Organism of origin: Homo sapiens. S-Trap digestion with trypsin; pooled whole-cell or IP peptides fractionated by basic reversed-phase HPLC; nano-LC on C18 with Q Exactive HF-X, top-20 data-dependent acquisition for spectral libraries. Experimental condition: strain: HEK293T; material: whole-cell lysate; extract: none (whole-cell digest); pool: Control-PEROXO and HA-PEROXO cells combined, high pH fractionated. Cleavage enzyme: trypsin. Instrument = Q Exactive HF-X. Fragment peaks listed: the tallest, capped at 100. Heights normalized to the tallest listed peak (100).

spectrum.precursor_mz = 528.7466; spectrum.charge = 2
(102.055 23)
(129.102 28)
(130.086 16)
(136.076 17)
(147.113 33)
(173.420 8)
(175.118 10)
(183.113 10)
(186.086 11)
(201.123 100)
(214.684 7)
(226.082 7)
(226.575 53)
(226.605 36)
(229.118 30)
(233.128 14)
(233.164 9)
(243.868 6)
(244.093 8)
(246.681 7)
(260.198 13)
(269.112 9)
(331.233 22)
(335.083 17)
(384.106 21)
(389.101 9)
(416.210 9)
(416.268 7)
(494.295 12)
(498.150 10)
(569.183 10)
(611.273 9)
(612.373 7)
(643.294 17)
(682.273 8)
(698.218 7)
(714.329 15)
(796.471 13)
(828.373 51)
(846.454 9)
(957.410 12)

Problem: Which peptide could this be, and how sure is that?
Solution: VENAC[+45.9877]YALK, probability 99%

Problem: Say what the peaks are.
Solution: 147.11 is y1, 260.20 is y2, 331.23 is y3, 494.30 is y4, 643.29 is y5, 714.33 is y6, 828.37 is y7, 957.41 is y8, 229.12 is b2, 129.10 is y1-H2O, 130.09 is y1-NH3, 201.12 is a2, 186.09 is int(NA), 226.08 is int(EN-H2O), 244.09 is int(EN), 335.08 is int(NAC[+45.9877]), 384.11 is int(AC[+45.9877]Y), 498.15 is int(NAC[+45.9877]Y), 102.06 is imm E, 136.08 is imm Y

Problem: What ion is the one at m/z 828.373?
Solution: m/z 828.373, ion y7, the last 7 residues (NACYALK), charge 1+.

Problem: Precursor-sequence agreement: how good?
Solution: The mass error is +0.6 ppm, as the calculated m/z is 528.7463.

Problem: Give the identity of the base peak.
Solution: You are looking at a2 at m/z 201.123, which corresponds to the first 2 residues (VE), charge 1+, minus CO.